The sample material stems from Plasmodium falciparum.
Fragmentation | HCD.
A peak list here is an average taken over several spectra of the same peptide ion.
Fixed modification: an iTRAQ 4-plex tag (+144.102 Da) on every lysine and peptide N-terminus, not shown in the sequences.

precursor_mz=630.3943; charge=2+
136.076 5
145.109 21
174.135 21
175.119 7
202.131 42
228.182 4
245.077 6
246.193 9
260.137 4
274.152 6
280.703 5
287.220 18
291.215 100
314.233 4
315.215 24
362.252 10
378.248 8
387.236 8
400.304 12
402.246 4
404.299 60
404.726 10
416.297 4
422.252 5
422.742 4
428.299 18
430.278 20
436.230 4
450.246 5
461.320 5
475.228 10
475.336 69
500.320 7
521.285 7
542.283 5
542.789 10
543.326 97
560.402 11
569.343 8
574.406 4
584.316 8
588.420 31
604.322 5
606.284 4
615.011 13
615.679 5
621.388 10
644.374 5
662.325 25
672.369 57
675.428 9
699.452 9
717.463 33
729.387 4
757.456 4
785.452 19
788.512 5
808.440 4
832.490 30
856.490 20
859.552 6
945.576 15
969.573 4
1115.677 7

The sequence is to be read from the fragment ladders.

Precursor record: m/z 630.3943 | charge 2+ | neutral mass 1258.774 Da.

The y series goes from the C-terminus, and its starting value is water plus a proton (19.018):
y1 291.215: +272.197 = K(+144.10)
y2 404.299: +113.084 = L/I
y3 475.336: +71.037 = A
y4 588.420: +113.084 = L/I
y5 717.463: +129.043 = E
y6 832.490: +115.027 = D
y7 945.576: +113.086 = L/I
Last y -> MH+ (whole peptide): 314.21 = maybe A + V, or G + L/I, after taking off the terminal +144.10; order not shown

b ladder, read from the N-terminal end, beginning with a proton (1.007):
b1 202.131: +201.124 = G with the terminal +144.10
b2 315.215: +113.084 = L/I
b3 428.299: +113.084 = L/I
b4 543.326: +115.027 = D
b5 672.369: +129.043 = E
b6 785.452: +113.083 = L/I
b7 856.490: +71.038 = A
b8 969.573: +113.083 = L/I
From the final b ion to the whole peptide (MH+ minus water): 272.20 = K(+144.10)

The peptide that matches is GILDEIAIK, with a calculated mass of 1258.774 Da. These steps cannot tell L from I.

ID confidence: 99%
Peak annotations: 291.215 [y1+]; 404.299 [y2+]; 475.336 [y3+]; 588.420 [y4+]; 717.463 [y5+]; 832.490 [y6+]; 945.576 [y7+]; 202.131 [b1+]; 315.215 [b2+]; 428.299 [b3+]; 543.326 [b4+]; 672.369 [b5+]; 785.452 [b6+]; 856.490 [b7+]; 969.573 [b8+]; 699.452 [y5-H2O+]; 174.135 [a1+]; 287.220 [a2+]; 400.304 [a3+]; 644.374 [a5+]; 757.456 [a6+]; 621.388 [precursor-H2O++]; 245.077 [internal DE]; 145.109 [intact tag]